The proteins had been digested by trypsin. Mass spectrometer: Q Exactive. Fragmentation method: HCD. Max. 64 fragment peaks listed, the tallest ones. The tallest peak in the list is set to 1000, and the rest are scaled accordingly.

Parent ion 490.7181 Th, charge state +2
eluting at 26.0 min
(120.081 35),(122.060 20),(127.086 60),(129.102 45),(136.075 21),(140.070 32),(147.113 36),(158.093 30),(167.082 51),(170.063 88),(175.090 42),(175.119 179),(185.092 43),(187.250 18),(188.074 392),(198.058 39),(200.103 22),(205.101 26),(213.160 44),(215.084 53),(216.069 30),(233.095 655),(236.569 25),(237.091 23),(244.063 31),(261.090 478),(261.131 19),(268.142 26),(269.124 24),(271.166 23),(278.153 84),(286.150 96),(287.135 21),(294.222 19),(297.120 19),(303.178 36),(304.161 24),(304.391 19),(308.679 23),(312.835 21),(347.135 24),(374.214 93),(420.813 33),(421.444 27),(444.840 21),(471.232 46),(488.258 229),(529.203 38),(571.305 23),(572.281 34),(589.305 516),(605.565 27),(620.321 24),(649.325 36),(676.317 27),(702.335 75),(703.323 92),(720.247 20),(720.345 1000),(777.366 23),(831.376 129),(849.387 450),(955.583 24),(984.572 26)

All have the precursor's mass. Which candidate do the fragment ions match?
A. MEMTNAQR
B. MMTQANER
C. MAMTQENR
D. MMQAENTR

Answer: A
Matched ions (b and y): 8 for A, 3 for B, 2 for C and 2 for D.

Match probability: 99%
Peak identities: y(1) = 175.12; y(2) = 303.18; y(3) = 374.21; y(4) = 488.26; y(5) = 589.31; y(6) = 720.35; y(7) = 849.39; b(2) = 261.09; y(1)-NH3 = 158.09; y(2)-NH3 = 286.15; y(4)-NH3 = 471.23; y(5)-NH3 = 572.28; y(6)-H2O = 702.34; y(6)-NH3 = 703.32; y(7)-H2O = 831.38; a(2) = 233.10; int(AQ) = 200.10; int(TNA-H2O) = 269.12; int(TNA) = 287.14